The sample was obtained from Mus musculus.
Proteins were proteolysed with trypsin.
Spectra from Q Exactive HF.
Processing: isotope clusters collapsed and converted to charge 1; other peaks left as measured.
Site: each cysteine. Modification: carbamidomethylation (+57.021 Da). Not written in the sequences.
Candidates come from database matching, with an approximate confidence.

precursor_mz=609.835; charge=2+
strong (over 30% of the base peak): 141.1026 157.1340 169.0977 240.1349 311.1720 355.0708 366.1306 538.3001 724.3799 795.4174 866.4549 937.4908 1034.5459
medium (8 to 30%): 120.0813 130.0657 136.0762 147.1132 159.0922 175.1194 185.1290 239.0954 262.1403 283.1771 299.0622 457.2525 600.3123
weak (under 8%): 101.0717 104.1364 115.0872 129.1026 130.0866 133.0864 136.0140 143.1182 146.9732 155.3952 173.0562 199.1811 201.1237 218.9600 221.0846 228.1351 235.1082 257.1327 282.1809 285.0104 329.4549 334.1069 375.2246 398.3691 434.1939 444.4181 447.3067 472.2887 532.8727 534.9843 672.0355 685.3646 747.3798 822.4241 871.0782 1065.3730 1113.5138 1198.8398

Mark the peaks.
{"y1 +R": 175.1194, "y4 +SLY": 538.3001, "y5 +W": 724.3799, "y6 +A": 795.4174, "y7 +A": 866.4549, "y8 +A": 937.4908, "y9 +P": 1034.5459, "b2 +AL": 185.1290, "b3 +P": 282.1809, "a2": 157.1340, "internal PA-28": 141.1026, "internal PA": 169.0977, "internal SL": 201.1237, "internal PAA": 240.1349, "internal PAAA": 311.1720, "imm. Y": 136.0762, "imm. W": 159.0922}

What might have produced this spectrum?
{"ALPAAAWSLYR": 0.99}

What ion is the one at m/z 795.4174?
You are looking at y6 at m/z 795.4174, which corresponds to the last 6 residues (AWSLYR), charge 1+.

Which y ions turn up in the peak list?
y1, y4, y5, y6, y7, y8 and y9.

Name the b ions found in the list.
b2 and b3.

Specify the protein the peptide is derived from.
Ribosomal oxygenase 1 (Riox1, Q9JJF3), residues 243 to 253.